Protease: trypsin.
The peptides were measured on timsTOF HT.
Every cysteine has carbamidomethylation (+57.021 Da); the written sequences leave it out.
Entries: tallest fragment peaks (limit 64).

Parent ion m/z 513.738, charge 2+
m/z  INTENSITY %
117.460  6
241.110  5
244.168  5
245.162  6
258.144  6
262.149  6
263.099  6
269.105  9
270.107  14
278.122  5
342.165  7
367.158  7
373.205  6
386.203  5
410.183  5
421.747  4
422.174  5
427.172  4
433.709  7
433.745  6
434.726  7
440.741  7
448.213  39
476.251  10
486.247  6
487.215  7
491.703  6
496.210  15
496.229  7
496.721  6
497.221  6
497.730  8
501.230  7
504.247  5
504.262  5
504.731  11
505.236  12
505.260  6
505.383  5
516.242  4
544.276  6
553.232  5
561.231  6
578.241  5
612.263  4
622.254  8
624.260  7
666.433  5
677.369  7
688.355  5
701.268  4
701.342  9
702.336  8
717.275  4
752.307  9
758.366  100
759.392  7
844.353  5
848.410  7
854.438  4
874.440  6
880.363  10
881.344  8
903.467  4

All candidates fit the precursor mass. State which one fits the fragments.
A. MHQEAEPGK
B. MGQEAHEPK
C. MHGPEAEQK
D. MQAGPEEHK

C
Matched b and y ions: 4 for A, 4 for B, 6 for C and 2 for D.

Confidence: 0.95
Identified fragments:
* 758.366 = y_7
* 448.213 = y_8 2+
* 505.236 = p-H2O 2+ isotope
* 504.731 = p-H2O 2+
* 880.363 = b_8
* 701.342 = y_6
* 752.307 = b_7
* 269.105 = b_2
* 342.165 = y_6-H2O 2+
* 258.144 = y_2-NH3
* 386.203 = y_3-H2O
* 241.110 = a_2